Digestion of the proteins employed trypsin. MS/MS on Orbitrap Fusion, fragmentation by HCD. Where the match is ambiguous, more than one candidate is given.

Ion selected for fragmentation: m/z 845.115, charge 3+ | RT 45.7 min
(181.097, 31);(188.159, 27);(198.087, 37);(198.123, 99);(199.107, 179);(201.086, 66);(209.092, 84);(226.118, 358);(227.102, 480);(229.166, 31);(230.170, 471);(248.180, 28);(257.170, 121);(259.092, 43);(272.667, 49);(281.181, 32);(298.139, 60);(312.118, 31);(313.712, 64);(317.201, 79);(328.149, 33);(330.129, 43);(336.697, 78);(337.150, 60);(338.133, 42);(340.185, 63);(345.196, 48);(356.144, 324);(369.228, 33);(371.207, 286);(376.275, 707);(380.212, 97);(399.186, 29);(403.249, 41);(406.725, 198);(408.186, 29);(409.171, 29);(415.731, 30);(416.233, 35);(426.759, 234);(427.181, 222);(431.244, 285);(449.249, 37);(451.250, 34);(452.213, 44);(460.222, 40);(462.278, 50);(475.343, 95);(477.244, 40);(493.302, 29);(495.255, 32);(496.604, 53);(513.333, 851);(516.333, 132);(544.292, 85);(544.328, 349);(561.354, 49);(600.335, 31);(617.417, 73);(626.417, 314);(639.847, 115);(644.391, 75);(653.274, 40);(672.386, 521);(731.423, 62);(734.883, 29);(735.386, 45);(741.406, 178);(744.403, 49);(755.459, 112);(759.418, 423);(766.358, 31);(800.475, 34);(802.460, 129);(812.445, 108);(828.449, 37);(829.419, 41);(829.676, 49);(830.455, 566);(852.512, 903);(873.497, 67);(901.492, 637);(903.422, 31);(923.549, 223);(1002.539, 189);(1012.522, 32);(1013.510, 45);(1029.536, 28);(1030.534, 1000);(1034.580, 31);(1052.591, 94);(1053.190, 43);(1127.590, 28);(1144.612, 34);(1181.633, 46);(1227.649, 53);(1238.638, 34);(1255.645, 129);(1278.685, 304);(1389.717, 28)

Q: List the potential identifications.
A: (+229.16)-SNLQSAAEPQPEEAPEIHK(+229.16)
Conf.: high, 99%

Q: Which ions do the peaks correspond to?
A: 198.123 (internal PQ-28) | 199.107 (internal EP-28) | 201.086 (internal AE) | 209.092 (internal EP-18) | 226.118 (internal PQ) | 227.102 (internal EP) | 230.170 (intact tag) | 257.170 (y2^2) | 259.092 (internal EE) | 298.139 (internal AEP) | 312.118 (internal EEA-18) | 313.712 (y3^2) | 317.201 (b1) | 330.129 (internal EEA) | 338.133 (internal PEE-18) | 340.185 (internal PEI) | 356.144 (internal PEE) | 369.228 (y4-18^2) | 376.275 (y1) | 403.249 (a2) | 426.759 (y5^2) | 427.181 (internal PEEA) | 431.244 (b2) | 452.213 (internal EPQP) | 462.278 (y6^2) | 477.244 (internal PEIH) | 513.333 (y2) | 516.333 (a3) | 544.328 (b3) | 626.417 (y3) | 639.847 (y9^2) | 644.391 (a4) | 653.274 (internal PEEAPE) | 672.386 (b4) | 731.423 (a5) | 741.406 (b5-18) | 755.459 (y4) | 759.418 (b5) | 802.460 (a6) | 812.445 (b6-18) | 830.455 (b6) | 852.512 (y5) | 873.497 (a7) | 901.492 (b7) | 923.549 (y6) | 1002.539 (a8) | 1012.522 (b8-18) | 1013.510 (b8-17) | 1030.534 (b8) | 1034.580 (y7-18) | 1052.591 (y7) | 1127.590 (b9) | 1181.633 (y8) | 1227.649 (a10) | 1255.645 (b10) | 1278.685 (y9) | 1389.717 (y10-17)

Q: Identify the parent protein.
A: RING-type E3 ubiquitin transferase (mib2, Q9VJ14), residues 710 to 728.

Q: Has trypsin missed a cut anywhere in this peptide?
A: The peptide contains none.

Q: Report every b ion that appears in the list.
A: b1, b2, b3, b4, b5, b6, b7, b8, b9 and b10.